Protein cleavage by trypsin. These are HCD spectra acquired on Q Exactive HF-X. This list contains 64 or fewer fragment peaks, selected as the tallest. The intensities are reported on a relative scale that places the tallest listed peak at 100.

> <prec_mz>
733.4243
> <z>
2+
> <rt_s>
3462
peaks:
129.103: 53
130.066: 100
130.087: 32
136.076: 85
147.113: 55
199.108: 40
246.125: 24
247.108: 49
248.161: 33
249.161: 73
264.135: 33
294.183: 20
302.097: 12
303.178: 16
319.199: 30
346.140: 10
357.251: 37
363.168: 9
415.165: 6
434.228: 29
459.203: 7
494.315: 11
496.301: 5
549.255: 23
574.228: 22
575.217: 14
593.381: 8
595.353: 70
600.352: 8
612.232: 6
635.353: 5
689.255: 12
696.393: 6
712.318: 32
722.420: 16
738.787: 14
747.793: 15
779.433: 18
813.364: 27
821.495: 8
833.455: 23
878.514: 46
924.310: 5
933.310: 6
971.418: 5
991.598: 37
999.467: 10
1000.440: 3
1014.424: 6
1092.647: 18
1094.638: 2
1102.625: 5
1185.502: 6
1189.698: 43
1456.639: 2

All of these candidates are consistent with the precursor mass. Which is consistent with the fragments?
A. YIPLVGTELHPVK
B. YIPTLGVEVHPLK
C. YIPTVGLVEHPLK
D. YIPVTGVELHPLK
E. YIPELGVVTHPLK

Answer: B

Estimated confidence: 0.99
Annotated peaks:
- immonium Y, 136.076
- a2, 249.161
- y11²⁺, 595.353
- y1, 147.113
- y1-H2O, 129.103
- y8, 878.514
- y11, 1189.698
- internal PT, 199.108
- y9, 991.598
- y3, 357.251
- y1-NH3, 130.087
- y10, 1092.647
- y6, 722.420
- y4, 494.315
- y7, 821.495
- y5, 593.381
- y9²⁺, 496.301